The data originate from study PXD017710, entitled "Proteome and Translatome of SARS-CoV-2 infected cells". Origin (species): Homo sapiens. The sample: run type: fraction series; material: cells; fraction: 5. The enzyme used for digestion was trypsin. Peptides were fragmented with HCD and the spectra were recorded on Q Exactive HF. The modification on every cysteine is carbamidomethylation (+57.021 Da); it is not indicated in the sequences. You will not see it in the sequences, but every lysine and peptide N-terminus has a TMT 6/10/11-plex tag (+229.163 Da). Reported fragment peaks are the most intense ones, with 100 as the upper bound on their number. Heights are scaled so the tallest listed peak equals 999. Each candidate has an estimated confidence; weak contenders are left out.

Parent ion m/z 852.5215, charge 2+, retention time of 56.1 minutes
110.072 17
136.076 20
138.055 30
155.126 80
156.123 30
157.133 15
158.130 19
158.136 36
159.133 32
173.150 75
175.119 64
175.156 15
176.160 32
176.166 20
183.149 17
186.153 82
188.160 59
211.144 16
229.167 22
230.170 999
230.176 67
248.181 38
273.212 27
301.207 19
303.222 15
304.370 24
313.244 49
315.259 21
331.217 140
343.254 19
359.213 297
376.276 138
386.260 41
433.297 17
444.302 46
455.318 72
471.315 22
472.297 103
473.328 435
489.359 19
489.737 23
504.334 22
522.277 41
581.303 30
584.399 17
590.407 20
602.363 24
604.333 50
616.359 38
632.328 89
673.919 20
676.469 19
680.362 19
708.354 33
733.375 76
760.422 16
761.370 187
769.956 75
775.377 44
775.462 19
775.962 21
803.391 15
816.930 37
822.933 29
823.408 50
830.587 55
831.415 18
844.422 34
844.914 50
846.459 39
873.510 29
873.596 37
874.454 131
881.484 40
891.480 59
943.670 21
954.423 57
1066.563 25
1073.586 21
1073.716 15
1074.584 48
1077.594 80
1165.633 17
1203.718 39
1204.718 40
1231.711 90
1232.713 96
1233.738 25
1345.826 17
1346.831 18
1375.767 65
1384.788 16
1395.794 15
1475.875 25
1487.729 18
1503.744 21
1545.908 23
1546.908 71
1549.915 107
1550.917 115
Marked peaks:
intact tag: 230.17
y2+: 473.33
b1+: 359.21
b4+: 761.37
a1+: 331.22
y1+: 376.28
b5+: 874.45
b2+: 472.30
b6+ 13C: 1232.71
b6+: 1231.71
b3+: 632.33
a4+: 733.38
y2-H2O+: 455.32
y3+: 830.59
a3+: 604.33
a2+: 444.30
a6+ 13C: 1204.72
a5+: 846.46
a6+: 1203.72
b6++: 616.36
y4+: 943.67
y7+ 13C: 1346.83
y7+: 1345.83
internal-CELK: 760.42
Peptide: ELCELKPK
Confidence in the match: 0.99
Not ruled out: none close
PTMs: only the fixed ones | Elemental formula: C68[13C]12H137N14[15N]3O20S | Precursor error: +1.4 ppm | Bond coverage: 7 of 7 | From protein: Cysteine and histidine-rich domain-containing protein 1 (CHORDC1, Q9UHD1) | Residues: 84-91 | Taxon: Homo sapiens